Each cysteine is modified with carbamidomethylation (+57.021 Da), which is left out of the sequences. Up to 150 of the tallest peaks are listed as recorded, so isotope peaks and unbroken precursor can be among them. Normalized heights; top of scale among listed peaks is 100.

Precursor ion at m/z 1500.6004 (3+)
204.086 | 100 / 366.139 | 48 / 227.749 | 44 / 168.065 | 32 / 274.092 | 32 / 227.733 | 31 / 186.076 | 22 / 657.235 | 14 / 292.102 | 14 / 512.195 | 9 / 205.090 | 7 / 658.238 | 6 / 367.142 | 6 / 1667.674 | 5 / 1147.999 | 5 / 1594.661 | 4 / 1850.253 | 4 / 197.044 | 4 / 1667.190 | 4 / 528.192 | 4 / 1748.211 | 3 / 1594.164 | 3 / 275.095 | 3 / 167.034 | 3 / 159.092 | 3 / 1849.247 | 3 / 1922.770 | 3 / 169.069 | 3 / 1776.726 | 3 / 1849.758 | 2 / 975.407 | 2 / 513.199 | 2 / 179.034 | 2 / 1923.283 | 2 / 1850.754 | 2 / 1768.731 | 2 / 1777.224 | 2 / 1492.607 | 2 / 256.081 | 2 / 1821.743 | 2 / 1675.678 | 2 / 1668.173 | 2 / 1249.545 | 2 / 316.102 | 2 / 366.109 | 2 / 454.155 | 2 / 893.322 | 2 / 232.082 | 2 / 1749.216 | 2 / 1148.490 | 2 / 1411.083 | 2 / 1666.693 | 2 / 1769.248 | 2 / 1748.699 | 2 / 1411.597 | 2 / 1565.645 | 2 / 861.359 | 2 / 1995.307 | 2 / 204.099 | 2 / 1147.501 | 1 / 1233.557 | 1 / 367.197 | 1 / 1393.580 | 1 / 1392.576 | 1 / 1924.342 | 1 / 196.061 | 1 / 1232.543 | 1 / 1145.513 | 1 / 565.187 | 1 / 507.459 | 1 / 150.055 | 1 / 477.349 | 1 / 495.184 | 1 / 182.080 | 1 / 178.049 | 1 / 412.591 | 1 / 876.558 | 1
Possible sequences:
1. LDWLGNCSGLNDESYGYK with an N-glycan of about 2409 Da, composition not settled (0.90)
Assigned peaks: 367.197 y3 | 861.359 y7 | 975.407 y8 | 1145.513 y10 | 1232.543 y11 | 1392.576 y12 | 168.065 ox HexNAc-2H2O | 186.076 ox HexNAc-H2O | 204.086 ox HexNAc | 274.092 ox NeuAc-H2O | 292.102 ox NeuAc | 366.139 ox HexHexNAc | 512.195 ox HexHexNAcFuc | 528.192 ox Hex2HexNAc | 657.235 ox HexHexNAcNeuAc | 1147.501 Y1^2+ | 1411.083 Y4^2+ | 159.092 immonium W | 169.069 ox HexNAc-2H2O M+1 | 205.090 ox HexNAc M+1 | 275.095 ox NeuAc-H2O M+1 | 367.142 ox HexHexNAc M+1 | 513.199 ox HexHexNAcFuc M+1 | 658.238 ox HexHexNAcNeuAc M+1 | 1233.557 y11 M+1 | 1393.580 y12 M+1

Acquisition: Enzymatic digestion was performed using trypsin. Method used for fragmentation: HCD.